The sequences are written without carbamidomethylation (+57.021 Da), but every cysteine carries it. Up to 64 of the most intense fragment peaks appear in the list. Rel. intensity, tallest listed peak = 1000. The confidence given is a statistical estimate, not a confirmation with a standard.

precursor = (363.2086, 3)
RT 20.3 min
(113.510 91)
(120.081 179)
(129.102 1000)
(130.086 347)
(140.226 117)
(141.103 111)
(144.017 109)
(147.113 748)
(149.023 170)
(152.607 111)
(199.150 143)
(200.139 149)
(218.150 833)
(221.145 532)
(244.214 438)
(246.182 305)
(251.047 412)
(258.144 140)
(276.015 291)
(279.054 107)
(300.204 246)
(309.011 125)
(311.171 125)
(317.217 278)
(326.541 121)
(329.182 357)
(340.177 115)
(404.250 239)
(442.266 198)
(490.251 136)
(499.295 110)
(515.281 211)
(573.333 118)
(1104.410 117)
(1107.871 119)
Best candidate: KEALNQSVAK (confidence 99%)
Mods: none
Calculated mass: 1086.6033 Da
Precursor mass error: +0.6 ppm
Share of listed intensity explained: 52%
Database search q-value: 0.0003
Neutral mass: 1086.604 Da
Fragment matches: 129.102 is y1-H2O | 130.086 is y1-NH3 | 147.113 is y1 | 200.139 is y2-H2O | 218.150 is y2 | 258.144 is b2 | 311.171 is b3-H2O | 317.217 is y3 | 329.182 is b3 | 404.250 is y4 | 442.266 is b4 | 515.281 is y5-NH3

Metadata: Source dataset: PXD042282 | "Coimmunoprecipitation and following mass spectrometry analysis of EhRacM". organism=Entamoeba histolytica HM-1:IMSS. Sample conditions: strain: HM-1:IMSS; material: trophozoites; genotype: HA-EhRacM overexpression; treatment: DSP crosslinking; medium: BIS medium; extract: anti-HA co-immunoprecipitation eluate. Digestion of the proteins employed trypsin. Measured on Orbitrap Fusion Lumos.